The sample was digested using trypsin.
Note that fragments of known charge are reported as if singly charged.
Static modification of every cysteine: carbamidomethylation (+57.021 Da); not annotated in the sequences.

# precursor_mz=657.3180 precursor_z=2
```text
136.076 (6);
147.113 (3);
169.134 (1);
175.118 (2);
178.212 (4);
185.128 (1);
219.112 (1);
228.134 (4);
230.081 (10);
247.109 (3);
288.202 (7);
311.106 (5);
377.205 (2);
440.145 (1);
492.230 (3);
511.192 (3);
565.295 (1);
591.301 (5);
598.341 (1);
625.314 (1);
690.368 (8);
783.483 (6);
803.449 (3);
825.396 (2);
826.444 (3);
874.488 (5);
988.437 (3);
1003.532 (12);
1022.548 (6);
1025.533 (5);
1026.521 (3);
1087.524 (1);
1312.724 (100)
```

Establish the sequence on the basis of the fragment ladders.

Precursor neutral mass is 1312.621 Da (m/z 657.3180, charge state 2+).

With water plus a proton (19.018) as the starting point, the y ladder from the C-terminus reads:
y1 147.113: +128.095 = K
y3 377.205: +230.092 = a gap that could be E + T, or M + V
y4 492.230: +115.025 = D
y5 591.301: +99.071 = V
y6 690.368: +99.067 = V
y7 803.449: +113.081 = L/I
y8 874.488: +71.039 = A
y9 1003.532: +129.044 = E
Remainder from the last y ion to MH+: 310.10 = a gap that could be M(+15.99) + Y

Series: b; read from: N-terminus; start: a proton (1.007):
b2 311.106: +310.099 = a gap that could be M(+15.99) + Y
b3 440.145: +129.039 = E
b4 511.192: +71.047 = A

These steps get as far as (310.099 Da)EALVVD(230.092 Da)K, leaving the gaps open. L is written for L/I.

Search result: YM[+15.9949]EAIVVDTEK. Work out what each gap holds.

YM[+15.9949] weighs 310.099, for the gap of 310.099.
TE weighs 230.090, for the gap of 230.092.
Peptide mass: 1312.622 Da (calculated).

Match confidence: high
Annotation:
ion	m/z
y1+ +K	147.113
y3+ +TE	377.205
y4+ +D	492.230
y5+ +V	591.301
y6+ +V	690.368
y7+ +I	803.449
y8+ +A	874.488
y9+ +E	1003.532
b2+ +YM[+15.9949]	311.106
b3+ +E	440.145
b4+ +A	511.192
b2-CH4SO+	247.109
immonium Y	136.076